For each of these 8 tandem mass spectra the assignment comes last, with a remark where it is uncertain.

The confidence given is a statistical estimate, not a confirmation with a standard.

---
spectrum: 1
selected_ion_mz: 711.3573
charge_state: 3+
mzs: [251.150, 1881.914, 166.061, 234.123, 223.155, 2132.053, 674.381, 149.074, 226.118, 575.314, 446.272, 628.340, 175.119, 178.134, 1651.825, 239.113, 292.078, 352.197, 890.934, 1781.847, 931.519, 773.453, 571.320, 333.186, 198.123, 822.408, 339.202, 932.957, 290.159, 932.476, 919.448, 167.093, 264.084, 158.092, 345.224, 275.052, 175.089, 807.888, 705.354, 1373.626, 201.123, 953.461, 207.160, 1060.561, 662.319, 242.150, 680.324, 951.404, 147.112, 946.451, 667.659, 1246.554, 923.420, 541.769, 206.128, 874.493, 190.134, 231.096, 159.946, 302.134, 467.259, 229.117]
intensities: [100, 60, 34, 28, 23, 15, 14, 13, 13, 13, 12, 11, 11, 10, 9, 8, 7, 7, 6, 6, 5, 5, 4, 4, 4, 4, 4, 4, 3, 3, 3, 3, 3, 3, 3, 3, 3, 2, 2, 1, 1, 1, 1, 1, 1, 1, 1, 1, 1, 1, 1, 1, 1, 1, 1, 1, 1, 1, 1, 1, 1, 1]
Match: LHTEAQIQEEGTVVELTGR with a sodium ion in place of a proton (+21.982 Da) (unlocalised) (90%)
Ion assignments: 175.12: y1, 333.19: y3, 446.27: y4, 575.31: y5, 674.38: y6, 773.45: y7, 874.49: y8, 931.52: y9, 1060.56: y10, 1651.83: y15, 890.93: y16 2+, 1881.91: y17, 251.15: b2, 352.20: b3, 158.09: y1-NH3, 662.32: b6-H2O, 223.16: a2, 705.35: prec-H2O 3+, 2132.05: prec, 201.12: internal TV, 229.12: internal VE, 231.10: internal TE, 239.11: internal HT, 242.15: internal QI, 302.13: internal TEA

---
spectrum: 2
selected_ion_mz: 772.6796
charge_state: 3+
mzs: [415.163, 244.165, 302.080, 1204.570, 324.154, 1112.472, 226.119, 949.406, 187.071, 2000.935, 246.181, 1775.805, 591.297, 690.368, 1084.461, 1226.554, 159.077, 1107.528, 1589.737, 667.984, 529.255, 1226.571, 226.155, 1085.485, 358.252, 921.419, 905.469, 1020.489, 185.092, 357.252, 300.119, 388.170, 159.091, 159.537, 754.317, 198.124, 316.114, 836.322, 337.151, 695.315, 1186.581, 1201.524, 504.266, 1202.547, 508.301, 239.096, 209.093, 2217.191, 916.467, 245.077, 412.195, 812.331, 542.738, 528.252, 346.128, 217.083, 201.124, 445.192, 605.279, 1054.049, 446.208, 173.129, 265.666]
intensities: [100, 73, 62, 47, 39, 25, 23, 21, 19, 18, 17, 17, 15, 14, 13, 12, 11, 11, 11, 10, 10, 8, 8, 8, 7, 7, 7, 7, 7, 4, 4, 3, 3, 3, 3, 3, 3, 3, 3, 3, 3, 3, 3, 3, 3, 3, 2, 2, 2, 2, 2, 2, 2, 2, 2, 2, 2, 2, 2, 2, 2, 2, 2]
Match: no reliable match

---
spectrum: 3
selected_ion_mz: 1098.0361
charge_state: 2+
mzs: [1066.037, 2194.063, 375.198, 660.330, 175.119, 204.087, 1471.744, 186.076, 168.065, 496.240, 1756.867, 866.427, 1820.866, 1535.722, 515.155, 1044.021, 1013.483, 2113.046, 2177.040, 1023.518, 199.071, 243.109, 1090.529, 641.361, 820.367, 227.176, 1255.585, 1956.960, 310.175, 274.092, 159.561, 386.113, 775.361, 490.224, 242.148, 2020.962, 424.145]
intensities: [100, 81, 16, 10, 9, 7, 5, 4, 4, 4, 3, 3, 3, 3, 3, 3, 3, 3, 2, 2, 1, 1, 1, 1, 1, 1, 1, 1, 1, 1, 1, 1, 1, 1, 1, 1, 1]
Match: ILLQGTPVAQM(ox)TEDAVDAER plus a sodium ion in place of a proton (+21.982 Da), site not determined (35%); alternatively ILLQGTP(ox)VAQMTEDAVDAER, carrying a sodium ion in place of a proton (+21.982 Da) at an undetermined site (5%); alternatively anything else (60%)
Positional isomers that this scan does not fully resolve.
Ion assignments, assuming the first: 175.12: y1, 375.20: y3, 490.22: y4, 660.33: y6, 775.36: y7, 227.18: b2, 1535.72: b14, 1820.87: b17, 2020.96: b19, 1471.74: b14-CH4SO, 1756.87: b17-CH4SO, 1956.96: b19-CH4SO, 1066.04: prec-CH4SO 2+

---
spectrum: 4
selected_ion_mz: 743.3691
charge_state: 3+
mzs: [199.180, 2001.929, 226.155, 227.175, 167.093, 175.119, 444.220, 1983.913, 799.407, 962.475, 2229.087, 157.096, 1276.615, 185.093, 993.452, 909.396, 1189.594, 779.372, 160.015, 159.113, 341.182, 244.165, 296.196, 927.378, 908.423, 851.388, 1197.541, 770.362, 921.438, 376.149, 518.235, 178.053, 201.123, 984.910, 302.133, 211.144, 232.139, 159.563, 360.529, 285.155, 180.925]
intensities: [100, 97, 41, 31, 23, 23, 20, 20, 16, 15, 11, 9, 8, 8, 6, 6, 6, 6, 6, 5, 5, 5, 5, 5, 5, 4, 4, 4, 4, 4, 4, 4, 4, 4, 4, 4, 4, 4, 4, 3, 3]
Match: LISVDTEH(cam)SNIYLQNGPDR (50%); alternatively LISVDTE(cam)HSNIYLQNGPDR (10%); alternatively LISVD(cam)TEHSNIYLQNGPDR (10%); alternatively anything else (30%)
Positional isomers that this scan does not fully resolve.
Ion assignments, assuming the first: 175.12: y1, 444.22: y4, 799.41: y7, 962.48: y8, 1189.59: y10, 1276.62: y11, 908.42: y15 2+, 2001.93: y17, 227.18: b2, 1983.91: y17-H2O, 296.20: b3-H2O, 199.18: a2, 201.12: internal IS, 302.13: internal SVD

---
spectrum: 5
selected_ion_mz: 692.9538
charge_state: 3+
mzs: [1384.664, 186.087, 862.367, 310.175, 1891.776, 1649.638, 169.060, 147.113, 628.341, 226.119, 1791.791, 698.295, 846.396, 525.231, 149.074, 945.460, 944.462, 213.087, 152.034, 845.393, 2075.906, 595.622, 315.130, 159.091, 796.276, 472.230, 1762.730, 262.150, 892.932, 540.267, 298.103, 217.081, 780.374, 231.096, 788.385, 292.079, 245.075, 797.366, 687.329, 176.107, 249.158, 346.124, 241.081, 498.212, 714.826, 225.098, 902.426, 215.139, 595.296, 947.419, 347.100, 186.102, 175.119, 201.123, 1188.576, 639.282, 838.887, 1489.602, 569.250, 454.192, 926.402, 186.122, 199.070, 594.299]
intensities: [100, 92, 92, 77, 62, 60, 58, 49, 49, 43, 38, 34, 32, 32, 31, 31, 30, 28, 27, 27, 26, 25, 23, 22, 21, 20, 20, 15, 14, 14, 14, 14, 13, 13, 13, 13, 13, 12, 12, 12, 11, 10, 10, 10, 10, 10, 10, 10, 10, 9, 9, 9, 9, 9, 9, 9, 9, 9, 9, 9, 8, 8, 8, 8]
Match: GQELC(cam)ADYSENTFTEYK and a sodium ion in place of a proton (+21.982 Da), position not fixed by the fragments (90%)
Ion assignments: 147.11: y1, 310.18: y2, 540.27: y4, 687.33: y5, 788.39: y6, 902.43: y7, 1489.60: y12, 1649.64: y13, 1762.73: y14, 1891.78: y15, 186.09: b2, 315.13: b3, 169.06: b2-NH3, 298.10: b3-NH3, 347.10: internal C(cam)AD

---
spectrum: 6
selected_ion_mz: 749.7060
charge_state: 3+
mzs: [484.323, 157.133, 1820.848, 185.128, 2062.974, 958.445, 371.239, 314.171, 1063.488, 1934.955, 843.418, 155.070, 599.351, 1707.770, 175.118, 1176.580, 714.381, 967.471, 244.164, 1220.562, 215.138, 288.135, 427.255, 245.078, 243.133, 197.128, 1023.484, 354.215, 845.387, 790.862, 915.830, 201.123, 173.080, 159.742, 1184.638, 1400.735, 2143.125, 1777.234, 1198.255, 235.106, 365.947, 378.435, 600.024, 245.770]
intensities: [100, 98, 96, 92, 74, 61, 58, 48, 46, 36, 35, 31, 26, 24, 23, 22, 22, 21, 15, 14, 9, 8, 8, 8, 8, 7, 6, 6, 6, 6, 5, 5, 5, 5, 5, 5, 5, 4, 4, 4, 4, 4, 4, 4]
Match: ALEILQEEDLIDEDDIPVR with a sodium ion in place of a proton (+21.982 Da); the site is not settled (90%)
Ion assignments: 175.12: y1, 371.24: y3, 484.32: y4, 599.35: y5, 714.38: y6, 843.42: y7, 958.45: y8, 1707.77: y14, 1820.85: y15, 967.47: y16 2+, 2062.97: y17, 185.13: b2, 314.17: b3, 427.26: b4, 1063.49: b9, 1176.58: b10, 354.22: y3-NH3, 845.39: y14-H2O 2+, 1023.48: y17-NH3 2+, 157.13: a2, 197.13: internal PV, 215.14: internal LE-CO, 243.13: internal LE, 245.08: internal ED

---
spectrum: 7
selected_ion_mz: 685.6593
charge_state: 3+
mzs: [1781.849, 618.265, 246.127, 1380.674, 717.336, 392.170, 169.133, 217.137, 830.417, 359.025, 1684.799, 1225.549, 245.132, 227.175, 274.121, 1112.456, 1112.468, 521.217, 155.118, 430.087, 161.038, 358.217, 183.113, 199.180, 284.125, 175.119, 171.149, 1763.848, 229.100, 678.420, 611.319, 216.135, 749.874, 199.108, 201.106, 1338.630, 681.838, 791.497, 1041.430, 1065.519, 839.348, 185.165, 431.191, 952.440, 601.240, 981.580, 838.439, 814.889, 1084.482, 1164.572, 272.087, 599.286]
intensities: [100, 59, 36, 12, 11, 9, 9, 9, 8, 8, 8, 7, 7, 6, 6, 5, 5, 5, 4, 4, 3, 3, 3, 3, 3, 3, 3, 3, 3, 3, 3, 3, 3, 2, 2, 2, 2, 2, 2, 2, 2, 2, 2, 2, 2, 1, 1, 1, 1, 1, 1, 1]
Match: C(cam)LPGEFVSEALLVPEGC(cam)R and a sodium ion in place of a proton (+21.982 Da), position not fixed by the fragments (90%)
Ion assignments: 175.12: y1, 392.17: y3, 521.22: y4, 618.27: y5, 717.34: y6, 830.42: y7, 749.87: y13 2+, 1684.80: y15, 1781.85: y16, 274.12: b2, 1041.43: b9, 1112.47: b10, 1225.55: b11, 1338.63: b12, 601.24: y5-NH3, 1763.85: y16-H2O, 246.13: a2, 199.18: internal LL-CO, 227.18: internal LL, 284.13: internal PGE, 431.19: internal PGEF

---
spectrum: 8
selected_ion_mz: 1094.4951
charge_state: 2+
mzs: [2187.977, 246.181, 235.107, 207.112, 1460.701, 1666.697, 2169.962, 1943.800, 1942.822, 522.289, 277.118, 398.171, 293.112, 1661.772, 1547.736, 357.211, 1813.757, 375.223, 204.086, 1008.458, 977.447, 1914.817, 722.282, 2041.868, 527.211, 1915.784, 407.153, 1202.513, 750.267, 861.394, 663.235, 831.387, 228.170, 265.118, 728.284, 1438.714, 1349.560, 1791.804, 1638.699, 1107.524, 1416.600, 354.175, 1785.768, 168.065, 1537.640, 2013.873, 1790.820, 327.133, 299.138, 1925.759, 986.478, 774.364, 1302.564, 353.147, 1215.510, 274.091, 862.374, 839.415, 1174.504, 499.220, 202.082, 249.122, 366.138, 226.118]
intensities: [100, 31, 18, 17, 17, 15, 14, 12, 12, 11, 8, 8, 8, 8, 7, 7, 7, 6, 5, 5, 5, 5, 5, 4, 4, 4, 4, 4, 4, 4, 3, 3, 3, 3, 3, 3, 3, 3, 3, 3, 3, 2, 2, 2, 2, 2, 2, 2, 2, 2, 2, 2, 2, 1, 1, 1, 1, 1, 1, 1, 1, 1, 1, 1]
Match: unidentified

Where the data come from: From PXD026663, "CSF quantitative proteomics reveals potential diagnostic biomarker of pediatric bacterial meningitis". Organism of origin: Homo sapiens. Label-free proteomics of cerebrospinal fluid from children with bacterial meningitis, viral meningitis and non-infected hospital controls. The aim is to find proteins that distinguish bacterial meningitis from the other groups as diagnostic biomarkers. CSF 50 ul, RapigestSF denaturation, DTT reduction, IAM alkylation, overnight trypsin digestion, desalting; nanoLC (EASY-nLC 1000) Q Exactive Plus, 120 min gradient, DDA HCD. Proteolytic enzyme: trypsin. Fragments with a clear isotope pattern were recalculated as singly charged ions.